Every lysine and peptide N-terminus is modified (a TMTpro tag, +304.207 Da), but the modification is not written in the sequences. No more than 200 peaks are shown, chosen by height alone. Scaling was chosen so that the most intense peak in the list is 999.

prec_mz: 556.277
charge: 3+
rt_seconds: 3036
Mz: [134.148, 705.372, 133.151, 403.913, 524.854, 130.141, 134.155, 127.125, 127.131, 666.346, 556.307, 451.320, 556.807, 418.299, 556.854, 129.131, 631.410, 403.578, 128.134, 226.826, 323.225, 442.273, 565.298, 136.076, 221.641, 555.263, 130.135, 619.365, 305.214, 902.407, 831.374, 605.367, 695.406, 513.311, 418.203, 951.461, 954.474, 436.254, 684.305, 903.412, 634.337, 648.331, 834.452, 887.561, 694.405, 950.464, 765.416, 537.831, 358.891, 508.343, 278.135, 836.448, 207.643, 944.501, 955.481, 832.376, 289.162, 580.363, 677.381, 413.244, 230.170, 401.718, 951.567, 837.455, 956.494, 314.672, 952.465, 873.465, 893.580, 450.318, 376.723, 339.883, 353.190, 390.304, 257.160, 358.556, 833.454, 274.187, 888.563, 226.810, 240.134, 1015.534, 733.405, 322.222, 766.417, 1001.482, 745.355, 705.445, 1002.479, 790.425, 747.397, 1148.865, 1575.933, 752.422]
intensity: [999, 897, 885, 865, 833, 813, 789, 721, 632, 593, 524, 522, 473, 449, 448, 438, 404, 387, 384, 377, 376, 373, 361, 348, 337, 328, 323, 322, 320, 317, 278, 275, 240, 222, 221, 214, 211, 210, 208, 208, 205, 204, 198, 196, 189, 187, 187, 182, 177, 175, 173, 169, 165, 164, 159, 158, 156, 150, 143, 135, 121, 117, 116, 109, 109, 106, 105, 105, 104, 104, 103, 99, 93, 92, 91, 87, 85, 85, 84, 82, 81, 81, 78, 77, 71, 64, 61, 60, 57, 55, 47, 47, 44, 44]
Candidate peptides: {"METVAFEHENR": "99%"}
Chemical formula: C65[13C]7H112N18[15N]2O23S
Intensity explained: 41%
Bonds covered: 9 of 10
Protein's organism: Bdellovibrio bacteriovorus
Peak identities:
127.125 → tag reporter
127.131 → tag reporter
128.134 → tag reporter
129.131 → tag reporter
130.135 → tag reporter
130.141 → tag reporter
133.151 → tag reporter
134.148 → tag reporter
134.155 → tag reporter
278.135 → y4++
289.162 → y2
305.214 → cleaved tag
418.203 → y3
436.254 → b1
565.298 → b2
648.331 → b3-H2O
666.346 → b3
684.305 → y5
747.397 → b4-H2O
765.416 → b4
766.417 → b4 isotope
831.374 → y6
832.376 → y6 isotope
836.448 → b5
837.455 → b5 isotope
902.407 → y7
903.412 → y7 isotope
1001.482 → y8
1002.479 → y8 isotope

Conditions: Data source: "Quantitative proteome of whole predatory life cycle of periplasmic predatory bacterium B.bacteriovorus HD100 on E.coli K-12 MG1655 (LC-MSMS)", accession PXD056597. Source organism: Bdellovibrio bacteriovorus HD100. Experimental condition: strain: HD100 and K-12 MG1655; material: cell pellet; genotype: wild type; medium: Ca/HEPES buffer. The protease here was trypsin. Instrument: Orbitrap Fusion Lumos.